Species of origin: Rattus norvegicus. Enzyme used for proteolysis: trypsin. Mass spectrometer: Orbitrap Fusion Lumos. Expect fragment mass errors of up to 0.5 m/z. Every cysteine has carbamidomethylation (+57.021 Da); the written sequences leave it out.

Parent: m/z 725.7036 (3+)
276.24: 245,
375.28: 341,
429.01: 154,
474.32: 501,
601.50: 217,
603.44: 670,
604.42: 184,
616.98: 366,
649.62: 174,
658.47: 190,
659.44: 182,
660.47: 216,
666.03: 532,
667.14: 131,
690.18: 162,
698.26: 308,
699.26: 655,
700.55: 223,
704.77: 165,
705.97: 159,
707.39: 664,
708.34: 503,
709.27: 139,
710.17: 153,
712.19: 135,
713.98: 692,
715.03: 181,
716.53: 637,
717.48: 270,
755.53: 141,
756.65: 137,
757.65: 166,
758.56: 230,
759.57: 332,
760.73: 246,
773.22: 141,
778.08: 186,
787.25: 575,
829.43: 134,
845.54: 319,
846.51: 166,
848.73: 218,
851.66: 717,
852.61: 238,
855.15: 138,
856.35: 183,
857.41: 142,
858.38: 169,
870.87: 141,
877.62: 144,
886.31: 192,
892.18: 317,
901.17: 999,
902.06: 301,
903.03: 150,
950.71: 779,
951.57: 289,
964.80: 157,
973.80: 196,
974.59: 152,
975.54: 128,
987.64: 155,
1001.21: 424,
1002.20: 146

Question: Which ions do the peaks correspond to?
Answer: 276.24 is y2; 375.28 is y3; 474.32 is y4; 601.50 is b10++; 603.44 is y5; 604.42 is y5 M+1; 666.03 is b11++; 700.55 is b6; 716.53 is y6; 717.48 is y6 M+1; 778.08 is b13-H2O++; 787.25 is b13++; 845.54 is y7; 846.51 is y7 M+1; 851.66 is b14++; 892.18 is b15-H2O++; 901.17 is b15++; 950.71 is b16++; 974.59 is y8; 1001.21 is b17++

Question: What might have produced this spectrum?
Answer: TTVLREWEDAEELEVVTR (99%)

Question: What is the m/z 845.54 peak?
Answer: The annotation at m/z 845.54 is y7, which stands for the last 7 residues (ELEVVTR), charge 1+.

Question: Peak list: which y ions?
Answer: y2, y3, y4, y5, y6, y7 and y8.